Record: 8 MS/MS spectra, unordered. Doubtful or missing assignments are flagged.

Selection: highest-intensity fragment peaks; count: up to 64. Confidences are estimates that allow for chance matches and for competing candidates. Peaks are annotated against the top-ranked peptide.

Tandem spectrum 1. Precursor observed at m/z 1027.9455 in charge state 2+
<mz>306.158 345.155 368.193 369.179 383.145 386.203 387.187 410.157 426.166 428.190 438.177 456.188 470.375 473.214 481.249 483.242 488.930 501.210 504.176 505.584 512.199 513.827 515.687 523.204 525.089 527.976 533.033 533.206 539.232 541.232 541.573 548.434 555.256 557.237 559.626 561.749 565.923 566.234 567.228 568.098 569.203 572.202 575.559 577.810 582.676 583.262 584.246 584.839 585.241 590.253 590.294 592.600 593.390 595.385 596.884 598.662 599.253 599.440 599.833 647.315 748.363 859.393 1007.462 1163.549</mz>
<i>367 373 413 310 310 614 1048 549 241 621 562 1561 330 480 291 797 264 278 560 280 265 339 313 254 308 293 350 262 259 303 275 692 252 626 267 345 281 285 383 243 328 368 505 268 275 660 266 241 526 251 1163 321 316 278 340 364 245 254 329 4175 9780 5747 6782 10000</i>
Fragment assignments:
mz,ion
345.16,internal-TGW
386.20,y3-H2O
387.19,y3-NH3
426.17,internal-YFN[Deamidated]
473.21,internal-QTGW
501.21,internal-GWQE
557.24,b4-H2O
590.29,y4
647.32,y5
748.36,y6
859.39,y7-NH3
1007.46,y8
1163.55,y10
Sequence: TYYFN[Deamidated]SDGVMQTGWQEK
P(correct): 55%
Alternative assignments: TYYFNSDGVMQTGWQEK at M+1 (prob. 25%)
Either deamidation, or the instrument picked a heavier isotope.

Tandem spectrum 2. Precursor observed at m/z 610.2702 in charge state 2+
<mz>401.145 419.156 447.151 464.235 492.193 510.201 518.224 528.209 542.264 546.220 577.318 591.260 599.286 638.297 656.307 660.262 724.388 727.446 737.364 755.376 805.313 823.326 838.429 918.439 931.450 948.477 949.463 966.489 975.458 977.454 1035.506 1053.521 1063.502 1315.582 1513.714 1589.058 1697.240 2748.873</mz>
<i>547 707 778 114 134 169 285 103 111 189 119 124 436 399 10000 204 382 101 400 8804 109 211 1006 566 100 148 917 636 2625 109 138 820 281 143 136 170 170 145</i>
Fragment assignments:
mz,ion
447.15,b4-H2O
542.26,y4
546.22,b5-H2O
599.29,y5
638.30,y6-H2O
656.31,y6
660.26,b7-H2O
737.36,y7-H2O
755.38,y7
823.33,b8-H2O
918.44,y8
975.46,y9
Sequence: EN[Deamidated]GYVGGYMTK
P(correct): 95%
Alternative assignments: none
Modified residues: deamidation on N2; Backbone bonds with an ion: 6 of 10

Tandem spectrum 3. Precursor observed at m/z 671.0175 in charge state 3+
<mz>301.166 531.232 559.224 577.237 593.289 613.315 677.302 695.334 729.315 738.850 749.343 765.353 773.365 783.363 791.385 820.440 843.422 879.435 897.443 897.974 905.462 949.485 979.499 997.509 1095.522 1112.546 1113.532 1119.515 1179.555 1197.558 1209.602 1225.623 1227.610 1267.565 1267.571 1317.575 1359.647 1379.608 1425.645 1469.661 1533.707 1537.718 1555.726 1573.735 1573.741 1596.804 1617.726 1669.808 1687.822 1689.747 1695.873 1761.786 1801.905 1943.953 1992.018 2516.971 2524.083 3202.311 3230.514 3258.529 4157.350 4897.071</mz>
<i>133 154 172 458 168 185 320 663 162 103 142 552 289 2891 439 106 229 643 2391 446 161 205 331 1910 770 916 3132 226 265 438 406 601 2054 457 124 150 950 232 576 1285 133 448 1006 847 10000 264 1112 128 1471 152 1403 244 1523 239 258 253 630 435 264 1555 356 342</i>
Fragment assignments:
mz,ion
613.32,y10++
820.44,y7
897.97,y15++
949.49,y8
1095.52,y9-NH3
1112.55,y9
1225.62,y10
1596.80,y13
1695.87,y14
Sequence: NTVVEELLYEEESLSKK at M+1
P(correct): 90%
Alternative assignments: none
Modified residues: none; Backbone bonds with an ion: 7 of 16; Species: Clostridioides difficile

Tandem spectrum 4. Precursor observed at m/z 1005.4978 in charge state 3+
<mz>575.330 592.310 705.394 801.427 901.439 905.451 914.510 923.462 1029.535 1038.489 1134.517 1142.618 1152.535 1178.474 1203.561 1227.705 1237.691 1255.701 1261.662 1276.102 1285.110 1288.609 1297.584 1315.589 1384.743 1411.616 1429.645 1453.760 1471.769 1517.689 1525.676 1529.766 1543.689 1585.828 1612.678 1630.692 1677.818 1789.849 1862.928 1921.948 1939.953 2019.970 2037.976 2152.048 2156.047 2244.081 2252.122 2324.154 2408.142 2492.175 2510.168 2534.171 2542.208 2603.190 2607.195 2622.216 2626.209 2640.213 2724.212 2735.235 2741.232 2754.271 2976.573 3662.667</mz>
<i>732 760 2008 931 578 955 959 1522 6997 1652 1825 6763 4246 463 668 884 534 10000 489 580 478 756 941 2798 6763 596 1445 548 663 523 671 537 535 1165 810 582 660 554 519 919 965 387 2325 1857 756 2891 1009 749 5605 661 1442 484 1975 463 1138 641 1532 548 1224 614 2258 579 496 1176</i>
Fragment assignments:
mz,ion
575.33,b5
592.31,y5
705.39,y6
801.43,b7
914.51,b8
923.46,y7
1029.54,b9
1038.49,y8
1134.52,y9-H2O
1142.62,b10
1152.54,y9
1203.56,b20-NH3++
1227.71,a11
1237.69,b11-H2O
1255.70,b11
1285.11,b21-NH3++
1297.58,y10-H2O
1315.59,y10
1384.74,b12
1411.62,y11-H2O
1429.65,y11
1453.76,b13-H2O
1471.77,b13
1525.68,y12-H2O
1543.69,y12
1585.83,b14
1862.93,b16
2640.21,b22-NH3
2754.27,b23-NH3
Sequence: RGTLFPELDLIESNNYNDW[Dioxidation]LYANPK
P(correct): 90%
Alternative assignments: none
Modified residues: dioxidation on W19; Backbone bonds with an ion: 15 of 24; Species: Clostridioides difficile

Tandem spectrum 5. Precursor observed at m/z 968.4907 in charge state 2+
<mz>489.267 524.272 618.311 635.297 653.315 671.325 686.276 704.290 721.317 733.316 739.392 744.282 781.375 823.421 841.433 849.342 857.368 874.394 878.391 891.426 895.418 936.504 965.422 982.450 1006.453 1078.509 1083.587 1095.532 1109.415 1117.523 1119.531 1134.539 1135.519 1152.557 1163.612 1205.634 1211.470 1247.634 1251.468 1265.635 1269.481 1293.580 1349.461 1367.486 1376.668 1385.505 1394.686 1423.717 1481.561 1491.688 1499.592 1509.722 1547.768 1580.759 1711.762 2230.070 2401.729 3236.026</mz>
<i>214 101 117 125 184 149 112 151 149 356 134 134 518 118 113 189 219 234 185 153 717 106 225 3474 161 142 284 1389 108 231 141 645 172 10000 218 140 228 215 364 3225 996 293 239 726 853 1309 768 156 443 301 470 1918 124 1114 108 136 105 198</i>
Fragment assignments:
mz,ion
489.27,y4
524.27,b5-H2O
618.31,y5
653.32,b6-H2O
671.33,b6
781.38,y6
823.42,b8-H2O
841.43,b8
878.39,y7-NH3
895.42,y7
936.50,b9-H2O
965.42,y8-NH3
982.45,y8
1078.51,y9-NH3
1095.53,y9
1134.54,y10-H2O
1135.52,y10-NH3
1152.56,y10
1247.63,y11-H2O
1265.64,y11
1376.67,y12-H2O
1394.69,y12
1491.69,y13-H2O
1509.72,y13
1580.76,y14
Sequence: LEIAN[Deamidated]EIGLSNYENIDK
P(correct): 99%
Alternative assignments: none
Modified residues: deamidation on N5; Backbone bonds with an ion: 11 of 16; Species: Clostridioides difficile

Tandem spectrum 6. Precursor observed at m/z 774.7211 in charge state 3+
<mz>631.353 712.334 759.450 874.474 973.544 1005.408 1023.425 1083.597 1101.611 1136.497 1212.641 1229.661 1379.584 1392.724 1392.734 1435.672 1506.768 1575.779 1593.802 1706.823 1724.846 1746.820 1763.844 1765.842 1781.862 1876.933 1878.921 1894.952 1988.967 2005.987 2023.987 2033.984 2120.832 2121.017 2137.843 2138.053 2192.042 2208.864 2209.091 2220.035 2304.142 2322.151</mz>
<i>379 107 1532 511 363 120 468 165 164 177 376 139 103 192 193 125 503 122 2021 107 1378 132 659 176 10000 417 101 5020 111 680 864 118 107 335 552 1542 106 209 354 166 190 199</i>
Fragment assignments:
mz,ion
631.35,y6
712.33,b7-NH3
759.45,y7
874.47,y8
973.54,y9
1083.60,y10-H2O
1101.61,y10
1212.64,y11-NH3
1229.66,y11
1392.72,y12
1506.77,y13
1575.78,y14-H2O
1593.80,y14
1706.82,y15-H2O
1724.85,y15
1763.84,y16-H2O
1781.86,y16
1876.93,y17-H2O
1894.95,y17
2005.99,y18-H2O
2023.99,y18
2121.02,y19-NH3
2192.04,y20-NH3
2322.15,precursor
Sequence: IANELGMSNYQQVDKGNLTAR
P(correct): 99%
Alternative assignments: none
Modified residues: none; Backbone bonds with an ion: 13 of 20; Species: Clostridioides difficile

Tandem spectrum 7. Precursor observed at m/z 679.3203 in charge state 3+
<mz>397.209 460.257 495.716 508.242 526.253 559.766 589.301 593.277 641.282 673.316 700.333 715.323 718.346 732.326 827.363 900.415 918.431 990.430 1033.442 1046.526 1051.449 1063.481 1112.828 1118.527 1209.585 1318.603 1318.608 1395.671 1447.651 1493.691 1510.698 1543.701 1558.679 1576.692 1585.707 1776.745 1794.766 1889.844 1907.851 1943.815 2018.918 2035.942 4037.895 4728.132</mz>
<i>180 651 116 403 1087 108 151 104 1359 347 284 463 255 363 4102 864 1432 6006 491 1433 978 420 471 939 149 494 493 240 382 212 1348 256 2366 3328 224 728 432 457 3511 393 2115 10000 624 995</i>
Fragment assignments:
mz,ion
397.21,y3
460.26,b3
495.72,y7++
508.24,y4-H2O
526.25,y4
559.77,y8++
589.30,b4
593.28,internal-KYWD
641.28,y5
673.32,precursor-H2O+++
700.33,b5-H2O
715.32,y11-H2O++
718.35,b5
827.36,y6
900.42,b7-H2O
918.43,b7
990.43,y7
1046.53,b8
1118.53,y8
1209.59,b9
1318.60,y10
1395.67,b10
1447.65,y11
1510.70,b11
1558.68,y12-H2O
1576.69,y12
1776.75,y13-H2O
1794.77,y13
1889.84,b14
1907.85,y14
2035.94,precursor
Sequence: KLW[Dioxidation]EEAEKYWDEYSK
P(correct): 90%
Alternative assignments: none
Modified residues: dioxidation on W3; Backbone bonds with an ion: 12 of 14; Species: Clostridioides difficile

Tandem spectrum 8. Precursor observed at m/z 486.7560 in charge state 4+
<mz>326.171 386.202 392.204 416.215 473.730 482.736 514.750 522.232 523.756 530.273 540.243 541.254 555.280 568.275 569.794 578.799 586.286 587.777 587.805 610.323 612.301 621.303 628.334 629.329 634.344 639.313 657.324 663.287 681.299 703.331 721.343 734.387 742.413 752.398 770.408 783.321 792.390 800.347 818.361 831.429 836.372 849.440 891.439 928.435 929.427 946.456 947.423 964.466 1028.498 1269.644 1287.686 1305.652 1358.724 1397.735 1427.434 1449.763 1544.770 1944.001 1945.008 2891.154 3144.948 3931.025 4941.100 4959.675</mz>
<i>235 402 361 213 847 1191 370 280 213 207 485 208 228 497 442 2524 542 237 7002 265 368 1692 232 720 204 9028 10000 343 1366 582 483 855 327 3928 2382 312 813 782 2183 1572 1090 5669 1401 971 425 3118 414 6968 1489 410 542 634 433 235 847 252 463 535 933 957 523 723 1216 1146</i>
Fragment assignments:
mz,ion
326.17,internal-PIN[Deamidated]
392.20,y11+++
416.22,y8-H2O++
473.73,y9-H2O++
482.74,y9++
530.27,y10-H2O++
568.28,b7-H2O
578.80,y11-H2O++
586.29,b7
587.81,y11++
629.33,a8
634.34,y5
639.31,b8-H2O
657.32,b8
742.41,a9
752.40,b9-H2O
770.41,b9
831.43,y8-H2O
849.44,y8
946.46,y9-H2O
964.47,y9
1287.69,y12
1358.72,y13
1944.00,precursor
1945.01,precursor isotope
Sequence: AAGVTGEAIPIN[Deamidated]GGTNHVHK
P(correct): 90%
Alternative assignments: none
Modified residues: deamidation on N12; Backbone bonds with an ion: 6 of 19; Species: Clostridioides difficile

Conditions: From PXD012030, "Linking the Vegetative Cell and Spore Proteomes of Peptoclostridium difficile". Sample: Clostridioides difficile 630. Recorded for this sample: strain: 630; method: 15N metabolic labelling; ZIC-HILIC fractionation; nanoLC FT-ICR MS/MS. Enzyme used for proteolysis: trypsin.